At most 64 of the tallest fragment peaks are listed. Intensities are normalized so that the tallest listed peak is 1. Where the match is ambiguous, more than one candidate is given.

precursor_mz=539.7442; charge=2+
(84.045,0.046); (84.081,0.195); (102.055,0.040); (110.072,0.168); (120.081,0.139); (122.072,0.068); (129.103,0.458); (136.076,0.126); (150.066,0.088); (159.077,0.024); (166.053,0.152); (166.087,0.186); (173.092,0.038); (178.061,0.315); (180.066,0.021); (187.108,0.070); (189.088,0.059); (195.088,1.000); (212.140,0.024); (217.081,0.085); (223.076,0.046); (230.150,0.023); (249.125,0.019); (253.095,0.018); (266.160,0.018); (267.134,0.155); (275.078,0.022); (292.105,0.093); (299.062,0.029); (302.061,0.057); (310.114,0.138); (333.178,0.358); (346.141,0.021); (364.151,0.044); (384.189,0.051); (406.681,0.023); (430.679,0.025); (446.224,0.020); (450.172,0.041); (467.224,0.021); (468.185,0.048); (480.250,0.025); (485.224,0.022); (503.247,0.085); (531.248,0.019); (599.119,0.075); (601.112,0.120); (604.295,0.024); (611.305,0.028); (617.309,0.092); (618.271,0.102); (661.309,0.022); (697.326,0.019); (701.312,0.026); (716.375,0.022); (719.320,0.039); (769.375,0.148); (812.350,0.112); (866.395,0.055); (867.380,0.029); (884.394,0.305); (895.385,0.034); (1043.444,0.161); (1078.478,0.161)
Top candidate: GHDGTKTDTF
Match confidence: confident, 99%
Mods: none; Chemical formula: C45H67N13O18; Explained intensity: 54%; Cleavages seen: 6 of 9; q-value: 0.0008; From protein: Protein arginine methyltransferase NDUFAF7, mitochondrial (NDUFAF7, Q7L592); Residues: 302-311; Protein's organism: Homo sapiens; Stretches of unproven order: G1-H2, G4-T5, K6-T7
Peak annotations:
(84.045,0.046) n/a; (84.081,0.195) imm. K-NH3; (102.055,0.040) n/a; (110.072,0.168) imm. H; (120.081,0.139) imm. F; (122.072,0.068) n/a; (129.103,0.458) n/a; (136.076,0.126) n/a; (150.066,0.088) n/a; (159.077,0.024) internal-GT; (166.053,0.152) n/a; (166.087,0.186) y1; (173.092,0.038) n/a; (178.061,0.315) n/a; (180.066,0.021) n/a; (187.108,0.070) n/a; (189.088,0.059) internal-TD-CO; (195.088,1.000) b2; (212.140,0.024) internal-TK-H2O; (217.081,0.085) internal-TD; (223.076,0.046) n/a; (230.150,0.023) internal-TK; (249.125,0.019) y2-H2O; (253.095,0.018) internal-HD; (266.160,0.018) n/a; (267.134,0.155) y2; (275.078,0.022) n/a; (292.105,0.093) b3-H2O; (299.062,0.029) n/a; (302.061,0.057) n/a; (310.114,0.138) b3; (333.178,0.358) n/a; (346.141,0.021) n/a; (364.151,0.044) y3-H2O; (384.189,0.051) n/a; (406.681,0.023) b8²⁺; (430.679,0.025) n/a; (446.224,0.020) internal-TKTD; (450.172,0.041) b5-H2O; (467.224,0.021) n/a; (468.185,0.048) b5; (480.250,0.025) n/a; (485.224,0.022) n/a; (503.247,0.085) n/a; (531.248,0.019) n/a; (599.119,0.075) n/a; (601.112,0.120) n/a; (604.295,0.024) n/a; (611.305,0.028) y5; (617.309,0.092) n/a; (618.271,0.102) n/a; (661.309,0.022) n/a; (697.326,0.019) b7; (701.312,0.026) n/a; (716.375,0.022) n/a; (719.320,0.039) n/a; (769.375,0.148) y7; (812.350,0.112) b8; (866.395,0.055) y8-H2O; (867.380,0.029) y8-NH3; (884.394,0.305) y8; (895.385,0.034) b9-H2O; (1043.444,0.161) n/a; (1078.478,0.161) prec

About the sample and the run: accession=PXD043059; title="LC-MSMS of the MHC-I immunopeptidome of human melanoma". The sample was obtained from Homo sapiens. Sample conditions: extract: MHC class I immunoprecipitated peptides. Enzyme field: none; sample not digested. MS used: orbitrap.